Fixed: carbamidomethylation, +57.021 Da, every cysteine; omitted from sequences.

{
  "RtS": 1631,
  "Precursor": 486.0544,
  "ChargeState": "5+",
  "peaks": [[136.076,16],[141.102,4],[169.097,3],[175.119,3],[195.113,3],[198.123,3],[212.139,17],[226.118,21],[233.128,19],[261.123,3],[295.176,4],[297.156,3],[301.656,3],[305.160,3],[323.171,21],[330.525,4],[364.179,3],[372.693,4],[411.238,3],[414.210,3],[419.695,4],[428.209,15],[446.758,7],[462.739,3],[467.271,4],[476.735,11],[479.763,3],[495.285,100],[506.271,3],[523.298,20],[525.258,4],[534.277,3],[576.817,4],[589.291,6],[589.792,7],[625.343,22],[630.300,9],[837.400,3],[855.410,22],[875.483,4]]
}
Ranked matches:
- KHNSYPQPPQPYPAQR(me)PPGPR - 85%
- other - 15%
Molecular formula: C110H164N34O29; Calculated mass: 2425.2403 Da; Mass error: -1.9 ppm; Explained intensity: 89%; Bonds covered: 12 of 20; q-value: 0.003; Organism: Homo sapiens; Measured neutral mass: 2425.236 Da; Order taken from the database: K1-Y5, Q15-R16, P17-P20
Peak annotations:
136.076,imm(Y)
141.102,internal-PA-CO
169.097,internal-PA
175.119,y1
195.113,internal-PP
198.123,internal-PQ-CO
226.118,internal-PQ
233.128,internal-YP-CO
261.123,internal-YP
297.156,internal-PAQ
323.171,internal-PQP
330.525,y9³⁺
364.179,b6²⁺
411.238,y7²⁺
419.695,b7-NH3²⁺
428.209,b7²⁺
446.758,y8²⁺
467.271,internal-PAQR(me)
476.735,b8²⁺
495.285,y9²⁺
506.271,y5-NH3
523.298,y5
525.258,b9²⁺
576.817,y10²⁺
589.291,b10²⁺
589.792,b10²⁺ M+1
625.343,y11²⁺
630.300,b5
837.400,b7-H2O
855.410,b7
875.483,y8-NH3

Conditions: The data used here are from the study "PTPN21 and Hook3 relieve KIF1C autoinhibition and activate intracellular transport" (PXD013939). Sample: Homo sapiens. Conditions of this sample: material: purified recombinant KIF1C-GFP; treatment: none (KIF1C alone); salt: 150 mM NaCl. enzyme=trypsin. Recorded on Orbitrap Fusion.